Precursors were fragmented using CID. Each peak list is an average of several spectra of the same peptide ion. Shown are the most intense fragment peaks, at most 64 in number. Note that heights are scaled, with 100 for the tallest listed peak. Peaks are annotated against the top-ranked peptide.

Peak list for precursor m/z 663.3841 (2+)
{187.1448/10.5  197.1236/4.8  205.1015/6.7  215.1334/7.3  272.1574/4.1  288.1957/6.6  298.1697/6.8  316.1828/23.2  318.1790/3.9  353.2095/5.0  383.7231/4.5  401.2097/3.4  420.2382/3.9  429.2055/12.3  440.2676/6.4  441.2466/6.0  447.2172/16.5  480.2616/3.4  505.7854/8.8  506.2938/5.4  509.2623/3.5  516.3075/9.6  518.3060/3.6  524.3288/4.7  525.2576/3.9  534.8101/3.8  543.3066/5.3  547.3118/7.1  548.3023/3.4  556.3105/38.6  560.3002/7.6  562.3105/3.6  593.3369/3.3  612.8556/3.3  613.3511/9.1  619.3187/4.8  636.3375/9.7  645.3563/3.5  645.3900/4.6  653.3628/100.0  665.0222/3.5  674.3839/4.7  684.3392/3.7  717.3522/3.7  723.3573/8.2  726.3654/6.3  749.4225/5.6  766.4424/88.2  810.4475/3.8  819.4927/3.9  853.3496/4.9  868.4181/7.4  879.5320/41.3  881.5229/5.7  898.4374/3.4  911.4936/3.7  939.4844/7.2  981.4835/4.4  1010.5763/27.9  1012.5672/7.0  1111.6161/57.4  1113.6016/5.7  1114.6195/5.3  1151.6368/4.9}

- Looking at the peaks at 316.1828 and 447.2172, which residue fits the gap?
  The gap equals 131.0344 and corresponds to methionine (M), which has a residue mass of 131.0405.

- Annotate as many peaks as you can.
  a2 187.14
b2-H2O 197.12
b2 215.13
y2 288.20
b3-H2O 298.17
b3 316.18
y5-H2O^2 318.18
y6^2 383.72
b4-H2O 429.21
y7^2 440.27
b4 447.22
y8^2 505.79
y8^2 M+1 506.29
y4 516.31
y9-H2O^2 547.31
y9^2 556.31
b5 560.30
y10^2 612.86
y5-NH3 636.34
y5 653.36
y6-NH3 749.42
y6 766.44
b7 810.45
y7 879.53
a8 911.49
b8 939.48
y8 1010.58
y9 1111.62
b10 1151.64

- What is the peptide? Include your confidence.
  TITMILHEVLR
Match confidence: secure

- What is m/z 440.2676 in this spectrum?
  m/z 440.2676 is due to y7^2, that is, the last 7 residues (ILHEVLR), charge 2+.

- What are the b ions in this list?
  b2, b3, b4, b5, b7, b8 and b10.

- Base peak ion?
  m/z: 653.3628 | Ion: y5 | Description: the last 5 residues (HEVLR), charge 1+

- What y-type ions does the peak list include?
  y2, y4, y5, y6, y7, y8, y9 and y10.